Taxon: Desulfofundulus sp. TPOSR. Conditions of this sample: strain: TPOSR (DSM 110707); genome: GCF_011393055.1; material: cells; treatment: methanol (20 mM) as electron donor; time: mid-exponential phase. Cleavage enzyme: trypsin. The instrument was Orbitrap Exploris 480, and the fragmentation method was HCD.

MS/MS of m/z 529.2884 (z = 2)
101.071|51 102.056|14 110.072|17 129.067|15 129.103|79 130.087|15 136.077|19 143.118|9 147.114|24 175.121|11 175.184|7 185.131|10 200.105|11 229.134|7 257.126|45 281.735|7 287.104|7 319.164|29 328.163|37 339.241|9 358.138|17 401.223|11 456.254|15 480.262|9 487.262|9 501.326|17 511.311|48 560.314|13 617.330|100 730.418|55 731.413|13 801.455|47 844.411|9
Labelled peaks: 101.071 a2, 129.067 b2, 129.103 y1-H2O, 130.087 y1-NH3, 147.114 y1, 185.131 int(AI), 200.105 int(AQ), 229.134 a3, 257.126 b3, 328.163 b4, 401.223 y9++, 456.254 y10-H2O++, 480.262 b6-H2O, 560.314 y6, 617.330 y7, 730.418 y8, 801.455 y9
Sequences that fit: {"GAQAIGGGDAIK": "very strong, 99%"}
Modifications: none
Calculated monoisotopic mass: 1056.5564 Da
Precursor mass error: +5.5 ppm
Backbone bonds with an ion: 6 of 11
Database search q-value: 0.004
Source protein: NADPH-dependent 2,4-dienoyl-CoA reductase, sulfur reductase (SAMN02745219_01747, A0A1M6GIJ0)
Measured neutral mass: 1056.562 Da
Peptide ends: one end was not made by the enzyme
Order not fixed by the main ion series: G1-A2, G7-I11